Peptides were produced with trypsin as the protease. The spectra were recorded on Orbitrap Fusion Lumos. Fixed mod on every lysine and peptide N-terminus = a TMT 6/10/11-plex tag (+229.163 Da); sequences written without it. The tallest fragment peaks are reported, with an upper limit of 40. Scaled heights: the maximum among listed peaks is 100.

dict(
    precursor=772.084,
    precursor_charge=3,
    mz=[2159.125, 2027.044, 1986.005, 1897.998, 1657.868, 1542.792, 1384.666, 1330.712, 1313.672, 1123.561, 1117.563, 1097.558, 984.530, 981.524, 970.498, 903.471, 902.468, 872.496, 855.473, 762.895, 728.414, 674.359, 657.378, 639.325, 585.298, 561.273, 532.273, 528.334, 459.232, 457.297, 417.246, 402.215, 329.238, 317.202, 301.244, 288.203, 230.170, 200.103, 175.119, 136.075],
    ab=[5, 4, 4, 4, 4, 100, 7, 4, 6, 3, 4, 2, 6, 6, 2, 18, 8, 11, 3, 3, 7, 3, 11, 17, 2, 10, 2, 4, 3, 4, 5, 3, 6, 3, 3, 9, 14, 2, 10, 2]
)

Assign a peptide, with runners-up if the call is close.
VQAEAQQPVFDALRDELR (99%)

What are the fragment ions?
175.119: y1; 230.170: cleaved tag; 288.203: y2; 301.244: a1; 329.238: b1; 417.246: y3; 457.297: b2; 528.334: b3; 532.273: y4; 657.378: b4; 728.414: b5; 855.473: y7-NH3; 872.496: y7; 970.498: y8-NH3; 984.530: b7; 1117.563: y9-NH3; 1330.712: y11; 1657.868: y14; 1897.998: b15; 1986.005: y17; 2027.044: b16

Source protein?
Plectin (PLEC, A0A8I3N0L9), residues 1216 to 1233.

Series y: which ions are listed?
y1, y2, y3, y4, y7, y11, y14 and y17.

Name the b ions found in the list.
b1, b2, b3, b4, b5, b7, b15 and b16.

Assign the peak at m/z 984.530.
The peak at m/z 984.530 is assigned to b7, which represents the first 7 residues (VQAEAQQ), charge 1+.